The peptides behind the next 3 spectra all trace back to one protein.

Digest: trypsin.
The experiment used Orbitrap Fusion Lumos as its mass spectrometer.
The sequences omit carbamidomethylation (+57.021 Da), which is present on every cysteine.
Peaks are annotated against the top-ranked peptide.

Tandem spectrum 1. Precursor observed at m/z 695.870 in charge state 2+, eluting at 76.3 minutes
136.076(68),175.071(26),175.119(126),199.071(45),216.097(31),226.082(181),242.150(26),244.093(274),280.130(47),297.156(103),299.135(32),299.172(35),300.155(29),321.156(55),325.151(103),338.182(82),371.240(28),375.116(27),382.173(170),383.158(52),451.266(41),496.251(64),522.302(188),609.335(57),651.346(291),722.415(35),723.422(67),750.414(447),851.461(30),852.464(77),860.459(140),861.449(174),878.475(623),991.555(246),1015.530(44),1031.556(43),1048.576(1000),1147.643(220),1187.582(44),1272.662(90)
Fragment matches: 136.08 [Imm-Y], 175.12 [y1], 216.10 [a2], 226.08 [b2-H2O], 242.15 [int. LQ], 244.09 [b2], 299.17 [int. GLQ], 300.16 [int. VEA], 321.16 [y2-NH3], 325.15 [b3-H2O], 338.18 [y2], 382.17 [b4-H2O], 383.16 [b4-NH3], 451.27 [y3], 522.30 [y4], 651.35 [y5], 750.41 [y6], 860.46 [y7-H2O], 861.45 [y7-NH3], 878.48 [y7], 991.56 [y8], 1031.56 [y9-NH3], 1048.58 [y9], 1147.64 [y10]
Sequence: ENVGLQVEAIYR
ID confidence: 99%
Not ruled out: none in contention
Apparently also in the isolation window: DSGDYEIITGYR [z=2] - 375.12 [b4], 496.25 [y4], 609.34 [y5], 722.42 [y6], 851.46 [y7]

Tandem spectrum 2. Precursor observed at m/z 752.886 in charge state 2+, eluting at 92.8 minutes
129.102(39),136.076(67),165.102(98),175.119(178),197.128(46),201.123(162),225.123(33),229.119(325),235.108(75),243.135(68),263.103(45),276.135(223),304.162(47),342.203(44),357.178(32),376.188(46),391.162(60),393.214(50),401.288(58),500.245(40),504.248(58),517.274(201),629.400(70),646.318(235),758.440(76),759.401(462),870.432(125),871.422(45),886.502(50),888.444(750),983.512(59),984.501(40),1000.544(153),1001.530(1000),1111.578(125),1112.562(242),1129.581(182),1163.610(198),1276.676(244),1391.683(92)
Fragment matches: 175.12 [y1], 201.12 [a2], 225.12 [int. LE-H2O], 229.12 [b2], 235.11 [int. DF-CO], 243.14 [int. LE], 263.10 [int. DF], 276.14 [int. FQ], 304.16 [y2], 357.18 [int. LEN], 376.19 [b3], 391.16 [int. DFQ], 500.25 [y4-NH3], 504.25 [b4], 517.27 [y4], 646.32 [y5], 759.40 [y6], 870.43 [y7-H2O], 871.42 [y7-NH3], 888.44 [y7], 983.51 [y8-H2O], 984.50 [y8-NH3], 1001.53 [y8], 1111.58 [y9-H2O], 1112.56 [y9-NH3], 1129.58 [y9], 1391.68 [y11]
Sequence: LDFQLELENVER
ID confidence: 99%
Not ruled out: none in contention
Apparently also in the isolation window: VELYNQELDLLR [z=2] - 342.20 [b3], 401.29 [y3], 629.40 [y5], 758.44 [y6], 886.50 [y7], 1000.54 [y8], 1163.61 [y9]

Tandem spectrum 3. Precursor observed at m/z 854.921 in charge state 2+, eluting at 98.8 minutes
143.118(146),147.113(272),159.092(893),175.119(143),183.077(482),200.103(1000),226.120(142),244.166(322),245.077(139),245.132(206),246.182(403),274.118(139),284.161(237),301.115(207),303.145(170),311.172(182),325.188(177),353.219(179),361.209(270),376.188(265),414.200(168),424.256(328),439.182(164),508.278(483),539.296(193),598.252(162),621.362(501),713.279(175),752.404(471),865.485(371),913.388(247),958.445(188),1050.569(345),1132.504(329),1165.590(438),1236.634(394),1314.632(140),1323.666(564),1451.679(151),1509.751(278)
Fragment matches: 147.11 [y1], 159.09 [Imm-W], 183.08 [b2-NH3], 200.10 [b2], 245.13 [int. LM], 246.18 [y2], 274.12 [int. WS], 301.12 [int. DGQ], 361.21 [y3], 376.19 [int. LFD], 414.20 [int. DGQL], 508.28 [y4], 621.36 [y5], 752.40 [y6], 865.49 [y7], 1050.57 [y9], 1165.59 [y10], 1236.63 [y11], 1323.67 [y12], 1509.75 [y13]
Sequence: AQWSADGQLMLFDVK
ID confidence: 99%
Not ruled out: none in contention

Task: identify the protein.
ATP synthase subunit b (g.19717, A0A1B6FY04, Cuerna arida).

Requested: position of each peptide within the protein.
AQWSADGQLMLFDVK (174-188), ENVGLQVEAIYR (190-201), LDFQLELENVER (215-226).

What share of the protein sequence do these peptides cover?
39 of its 268 residues (15%).